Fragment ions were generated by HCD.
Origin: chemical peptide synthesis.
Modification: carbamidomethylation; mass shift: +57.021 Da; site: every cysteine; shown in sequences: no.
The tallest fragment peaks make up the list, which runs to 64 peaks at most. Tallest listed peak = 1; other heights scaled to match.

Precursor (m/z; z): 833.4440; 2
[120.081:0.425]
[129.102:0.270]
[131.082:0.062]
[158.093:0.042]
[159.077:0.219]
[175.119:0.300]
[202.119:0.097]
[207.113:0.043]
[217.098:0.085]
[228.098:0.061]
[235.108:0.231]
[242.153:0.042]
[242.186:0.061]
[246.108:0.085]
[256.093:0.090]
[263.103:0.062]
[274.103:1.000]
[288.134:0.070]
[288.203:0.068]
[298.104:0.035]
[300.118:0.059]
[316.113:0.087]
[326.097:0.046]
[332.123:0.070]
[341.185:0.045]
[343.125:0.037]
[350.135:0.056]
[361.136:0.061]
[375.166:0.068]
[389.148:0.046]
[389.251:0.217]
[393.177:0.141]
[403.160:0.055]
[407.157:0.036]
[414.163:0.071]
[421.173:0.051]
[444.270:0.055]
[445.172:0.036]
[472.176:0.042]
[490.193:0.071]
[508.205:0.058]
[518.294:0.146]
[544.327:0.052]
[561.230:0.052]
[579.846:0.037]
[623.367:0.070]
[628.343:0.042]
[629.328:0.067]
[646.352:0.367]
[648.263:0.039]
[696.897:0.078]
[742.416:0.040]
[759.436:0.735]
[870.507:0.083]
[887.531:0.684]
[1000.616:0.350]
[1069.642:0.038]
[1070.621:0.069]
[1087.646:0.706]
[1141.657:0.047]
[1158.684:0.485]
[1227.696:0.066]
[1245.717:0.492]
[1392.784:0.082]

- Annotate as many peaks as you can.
  y1 +R 175.119
y2 +L 288.203
y3 +T 389.251
y4 +E 518.294
y5 +Q 646.352
y6 +L 759.436
y7 +K 887.531
y7++ 444.270
y8 +L 1000.616
y9 +S 1087.646
y9++ 544.327
y10 +A 1158.684
y10++ 579.846
y11 +S 1245.717
y11++ 623.367
y12 +F 1392.784
y12++ 696.897
b2 +TG 159.077
b3 +D 274.103
b4 +F 421.173
b5 +S 508.205
y1-NH3 158.093
y5-H2O 628.343
y5-NH3 629.328
y6-NH3 742.416
y7-NH3 870.507
y9-H2O 1069.642
y9-NH3 1070.621
y10-NH3 1141.657
y11-H2O 1227.696
b3-H2O 256.093
b4-H2O 403.160
b5-H2O 490.193
b6-H2O 561.230
b7-H2O 648.263
a2 131.082
a3 246.108
a4 393.177
internal-FS-CO 207.113
internal-FS-H2O 217.098
internal-FS 235.108
internal-LK 242.186
internal-DF 263.103
internal-DFS-H2O 332.123
internal-DFS 350.135
internal-GDFS 407.157
immonium F 120.081

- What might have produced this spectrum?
  TGDFSASLKLQETLR
Reliability: 99%
Alternatives: -